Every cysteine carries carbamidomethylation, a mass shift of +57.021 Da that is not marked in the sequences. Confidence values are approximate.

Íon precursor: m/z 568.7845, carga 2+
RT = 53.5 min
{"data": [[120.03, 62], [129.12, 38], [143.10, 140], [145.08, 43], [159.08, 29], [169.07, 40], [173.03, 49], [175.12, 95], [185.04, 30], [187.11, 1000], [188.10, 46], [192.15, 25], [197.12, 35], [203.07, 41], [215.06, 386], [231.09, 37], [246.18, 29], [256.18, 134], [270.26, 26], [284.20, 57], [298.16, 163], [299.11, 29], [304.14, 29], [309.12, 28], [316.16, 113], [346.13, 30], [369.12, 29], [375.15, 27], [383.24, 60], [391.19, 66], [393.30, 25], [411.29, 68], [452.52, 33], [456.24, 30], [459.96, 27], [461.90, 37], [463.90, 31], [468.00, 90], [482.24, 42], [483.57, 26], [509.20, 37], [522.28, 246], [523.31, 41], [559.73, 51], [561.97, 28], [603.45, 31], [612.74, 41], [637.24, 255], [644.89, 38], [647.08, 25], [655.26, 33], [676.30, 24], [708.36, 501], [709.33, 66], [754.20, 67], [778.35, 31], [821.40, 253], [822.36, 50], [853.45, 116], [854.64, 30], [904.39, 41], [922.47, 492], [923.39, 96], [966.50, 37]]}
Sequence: TLTLADMSER
Match probability: 99%
Mods: none | Formula: C46H81N13O18S | Calculated monoisotopic mass: 1135.5543 Da | Error: +0.1 ppm | Intensity explained: 67% | Backbone bonds with an ion: 8 of 9 | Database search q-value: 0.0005 | Stretches of unproven order: T1-L2
Marked peaks: 175.12 (y1) | 187.11 (a2) | 197.12 (b2-18) | 215.06 (b2) | 298.16 (b3-18) | 304.14 (y2) | 316.16 (b3) | 391.19 (y3) | 482.24 (b5-18) | 522.28 (y4) | 523.31 (y4+i) | 637.24 (y5) | 708.36 (y6) | 709.33 (y6+i) | 821.40 (y7) | 822.36 (y7+i) | 904.39 (y8-18) | 922.47 (y8) | 923.39 (y8+i)

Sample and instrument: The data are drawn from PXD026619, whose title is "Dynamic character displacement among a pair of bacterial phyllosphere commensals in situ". The study covers Rhizobium sp. Leaf68 and Sphingomonas sp. Leaf257. Protease: trypsin. Note that the data were acquired on Orbitrap Fusion with HCD fragmentation. Fragment tolerance: 0.5 m/z.